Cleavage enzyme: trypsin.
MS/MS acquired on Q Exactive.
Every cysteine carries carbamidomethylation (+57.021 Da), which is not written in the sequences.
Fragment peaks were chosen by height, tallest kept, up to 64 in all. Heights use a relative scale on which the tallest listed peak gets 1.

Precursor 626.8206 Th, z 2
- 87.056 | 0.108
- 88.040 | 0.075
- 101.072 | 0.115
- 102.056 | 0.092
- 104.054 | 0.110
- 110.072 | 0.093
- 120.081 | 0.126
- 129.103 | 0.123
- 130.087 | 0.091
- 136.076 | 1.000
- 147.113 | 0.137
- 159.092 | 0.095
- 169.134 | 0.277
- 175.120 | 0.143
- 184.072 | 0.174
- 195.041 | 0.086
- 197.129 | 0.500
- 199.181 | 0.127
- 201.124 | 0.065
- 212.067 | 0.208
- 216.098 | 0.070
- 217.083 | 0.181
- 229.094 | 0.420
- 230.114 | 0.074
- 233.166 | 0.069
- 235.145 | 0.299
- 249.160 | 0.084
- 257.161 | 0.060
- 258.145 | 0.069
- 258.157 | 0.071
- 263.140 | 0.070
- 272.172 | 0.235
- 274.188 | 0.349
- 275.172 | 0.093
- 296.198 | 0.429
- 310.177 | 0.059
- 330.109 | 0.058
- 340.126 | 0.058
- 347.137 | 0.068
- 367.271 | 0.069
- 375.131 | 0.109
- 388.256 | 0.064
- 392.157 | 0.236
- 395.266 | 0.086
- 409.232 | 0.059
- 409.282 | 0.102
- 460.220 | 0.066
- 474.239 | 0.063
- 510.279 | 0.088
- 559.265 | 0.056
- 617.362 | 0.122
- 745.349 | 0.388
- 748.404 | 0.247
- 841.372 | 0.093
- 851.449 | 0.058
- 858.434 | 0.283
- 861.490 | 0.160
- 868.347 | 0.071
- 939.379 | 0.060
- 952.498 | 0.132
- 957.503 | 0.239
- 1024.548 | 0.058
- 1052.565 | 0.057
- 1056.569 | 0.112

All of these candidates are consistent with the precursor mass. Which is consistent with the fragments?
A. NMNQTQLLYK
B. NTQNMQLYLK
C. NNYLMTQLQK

C, NNYLMTQLQK. In terms of matched b and y ions, the counts are 2 for A, 2 for B and 9 for C.

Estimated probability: 0.99
Annotation:
136.08	imm Y
229.09	b2
748.40	y6
392.16	b3
212.07	b2-NH3
861.49	y7
147.11	y1
129.10	y1-H2O
617.36	y5
101.07	imm Q
104.05	imm M
375.13	b3-NH3
87.06	a1
275.17	y2
130.09	y1-NH3
258.15	y2-NH3
388.26	y3
474.24	int. LMTQ
257.16	y2-H2O
1024.55	y8
Apparently also in the isolation window: VPVVLGSPDDVR, 2+, precursor 626.85. Ions: y1 175.12, b2 197.13, y2 274.19, b3 296.20, b4 395.27, y7 745.35, y8 858.43, y9 957.50, y10 1056.57